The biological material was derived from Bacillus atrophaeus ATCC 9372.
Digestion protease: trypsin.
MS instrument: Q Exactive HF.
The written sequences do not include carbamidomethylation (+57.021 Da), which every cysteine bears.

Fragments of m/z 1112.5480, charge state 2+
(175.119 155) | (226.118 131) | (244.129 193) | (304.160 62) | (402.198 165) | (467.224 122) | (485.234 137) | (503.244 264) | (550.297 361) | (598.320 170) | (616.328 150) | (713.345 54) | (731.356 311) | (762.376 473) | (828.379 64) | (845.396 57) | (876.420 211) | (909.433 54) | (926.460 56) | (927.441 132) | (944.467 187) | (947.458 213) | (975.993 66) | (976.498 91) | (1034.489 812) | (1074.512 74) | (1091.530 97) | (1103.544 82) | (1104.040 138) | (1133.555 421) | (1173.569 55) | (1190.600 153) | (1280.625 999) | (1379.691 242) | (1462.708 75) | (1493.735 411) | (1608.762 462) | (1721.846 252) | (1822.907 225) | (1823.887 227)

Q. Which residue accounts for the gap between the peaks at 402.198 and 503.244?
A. It works out to 101.046, which fits threonine (T) (residue mass 101.048).

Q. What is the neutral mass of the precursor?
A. The expression (m/z − 1.00728) × 2 evaluates to 2223.081 Da.

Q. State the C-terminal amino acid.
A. R, arginine.

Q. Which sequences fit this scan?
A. SADKTIDNVFVSANPDFVER, 0.99

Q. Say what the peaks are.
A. 175.119 is y1, 244.129 is int(DK), 304.160 is y2, 402.198 is b4, 485.234 is b5-H2O, 503.244 is b5, 550.297 is y4, 598.320 is b6-H2O, 616.328 is b6, 713.345 is b7-H2O, 731.356 is b7, 762.376 is y6, 828.379 is b8-NH3, 845.396 is b8, 876.420 is y7, 926.460 is b9-H2O, 927.441 is b9-NH3, 944.467 is b9, 947.458 is y8, 975.993 is y17++, 976.498 is y17++ 13C, 1034.489 is y9, 1074.512 is b10-NH3, 1091.530 is b10, 1103.544 is precursor-H2O++, 1104.040 is precursor-NH3++, 1133.555 is y10, 1173.569 is b11-NH3, 1190.600 is b11, 1280.625 is y11, 1379.691 is y12, 1462.708 is b14, 1493.735 is y13, 1608.762 is y14, 1721.846 is y15, 1822.907 is y16